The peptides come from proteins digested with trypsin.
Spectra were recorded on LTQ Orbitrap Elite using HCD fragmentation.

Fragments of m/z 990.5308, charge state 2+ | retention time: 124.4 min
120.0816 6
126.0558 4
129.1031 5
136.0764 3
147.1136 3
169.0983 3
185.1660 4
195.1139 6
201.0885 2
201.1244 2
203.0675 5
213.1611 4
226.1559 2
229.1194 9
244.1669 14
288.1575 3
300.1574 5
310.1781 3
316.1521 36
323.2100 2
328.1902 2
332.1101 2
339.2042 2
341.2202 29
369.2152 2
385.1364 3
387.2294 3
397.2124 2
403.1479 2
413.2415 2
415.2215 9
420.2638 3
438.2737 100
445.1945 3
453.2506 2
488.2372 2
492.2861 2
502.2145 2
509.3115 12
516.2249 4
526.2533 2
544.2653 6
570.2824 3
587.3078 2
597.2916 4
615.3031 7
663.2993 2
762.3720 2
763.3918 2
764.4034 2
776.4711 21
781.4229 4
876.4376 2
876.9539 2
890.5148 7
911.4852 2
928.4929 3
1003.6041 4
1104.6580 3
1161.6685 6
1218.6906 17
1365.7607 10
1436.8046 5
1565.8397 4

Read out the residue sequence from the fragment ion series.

The precursor, m/z 990.5308 with charge state 2+, has neutral mass 1979.047 Da.

We read the y series from the C-terminus, starting from water plus a proton (19.018):
y1 147.1136: +128.0958 = K
y2 244.1669: +97.0533 = P
y3 341.2202: +97.0533 = P
y4 438.2737: +97.0535 = P
y5 509.3115: +71.0378 = A
y(n) 776.4711: +267.1596 = a stretch that the mass alone does not identify
y(n) 890.5148: +114.0437 = N
y(n) 1003.6041: +113.0893 = L/I
y(n) 1104.6580: +101.0539 = T
y(n) 1161.6685: +57.0105 = G
y(n) 1218.6906: +57.0221 = G
y(n) 1365.7607: +147.0701 = F
y(n) 1436.8046: +71.0439 = A
y(n) 1565.8397: +129.0351 = E
From the final y ion to the full peptide (MH+): 414.21 = a stretch that the mass alone does not identify

b ions read from the N-terminal end; the starting point is a proton (1.007):
b2 203.0675: +202.0602 = perhaps A + M, or D + S (order unknown)
b3 316.1521: +113.0846 = L/I
b4 415.2215: +99.0694 = V
b5 544.2653: +129.0438 = E
b6 615.3031: +71.0378 = A
b7 762.3720: +147.0689 = F

These singly charged ions give only part of the sequence: <202.0602>LVEAFGGTLN<267.1596>APPPK. Leu and Ile weigh the same, so both are written L.

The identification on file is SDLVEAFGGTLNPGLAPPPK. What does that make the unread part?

Gap 202.0602 -> SD (202.059)
Gap 267.1596 -> PGL (267.158)
The whole peptide comes to 1979.036 Da, against 1979.047 measured.

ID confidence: high, 99%
Fragment assignments: 147.11 [y1] | 244.17 [y2] | 341.22 [y3] | 438.27 [y4] | 509.31 [y5] | 776.47 [y8] | 890.51 [y9] | 1003.60 [y10] | 1104.66 [y11] | 1161.67 [y12] | 1218.69 [y13] | 1365.76 [y14] | 1436.80 [y15] | 1565.84 [y16] | 203.07 [b2] | 316.15 [b3] | 415.22 [b4] | 544.27 [b5] | 615.30 [b6] | 762.37 [b7] | 129.10 [y1-H2O] | 226.16 [y2-H2O] | 323.21 [y3-H2O] | 420.26 [y4-H2O] | 492.29 [y5-NH3] | 397.21 [b4-H2O] | 526.25 [b5-H2O] | 597.29 [b6-H2O] | 288.16 [a3] | 387.23 [a4] | 587.31 [a6] | 169.10 [internal AP] | 185.17 [internal LV-CO] | 195.11 [internal PP] | 201.09 [internal EA] | 201.12 [internal DL-CO] | 213.16 [internal LV] | 229.12 [internal DL] | 300.16 [internal VEA] | 328.19 [internal DLV] | 339.20 [internal PGLA] | 413.24 [internal LVEA] | 120.08 [imm. F]